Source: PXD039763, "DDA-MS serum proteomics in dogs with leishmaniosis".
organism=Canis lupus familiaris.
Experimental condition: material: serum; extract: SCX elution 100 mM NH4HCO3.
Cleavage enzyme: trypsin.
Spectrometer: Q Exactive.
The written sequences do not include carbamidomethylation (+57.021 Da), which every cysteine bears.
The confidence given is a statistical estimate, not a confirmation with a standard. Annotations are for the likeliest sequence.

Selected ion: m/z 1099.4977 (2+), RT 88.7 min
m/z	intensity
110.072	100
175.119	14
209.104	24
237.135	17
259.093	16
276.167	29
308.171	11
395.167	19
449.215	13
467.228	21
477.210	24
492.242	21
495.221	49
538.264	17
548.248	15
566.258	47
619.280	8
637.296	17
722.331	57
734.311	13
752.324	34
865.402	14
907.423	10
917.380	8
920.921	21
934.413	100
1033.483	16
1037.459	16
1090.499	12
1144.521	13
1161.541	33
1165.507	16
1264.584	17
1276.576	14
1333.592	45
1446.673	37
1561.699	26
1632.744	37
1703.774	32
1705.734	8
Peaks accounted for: 175.119 -> y1 | 276.167 -> y2 | 492.242 -> y4 | 722.331 -> y6 | 934.413 -> y8 | 1033.483 -> y9 | 1161.541 -> y10 | 1276.576 -> y11 | 1333.592 -> y12 | 1446.673 -> y13 | 1561.699 -> y14 | 1632.744 -> y15 | 1703.774 -> y16 | 920.921 -> y17(2+) | 259.093 -> b2 | 495.221 -> b4 | 566.258 -> b5 | 637.296 -> b6 | 752.324 -> b7 | 865.402 -> b8 | 1037.459 -> b10 | 1165.507 -> b11 | 1264.584 -> b12 | 917.380 -> y8-NH3 | 1144.521 -> y10-NH3 | 477.210 -> b4-H2O | 548.248 -> b5-H2O | 619.280 -> b6-H2O | 734.311 -> b7-H2O | 467.228 -> a4 | 538.264 -> a5 | 1090.499 -> prec-H2O(2+) | 209.104 -> internal-HA | 237.135 -> internal-VH | 308.171 -> internal-VHA | 395.167 -> internal-HAAD | 110.072 -> immonium H
Leading candidate: EEVHAADLGDQVPDTESETR (0.99)
Matched intensity: 97%
Neutral mass: 2196.981 Da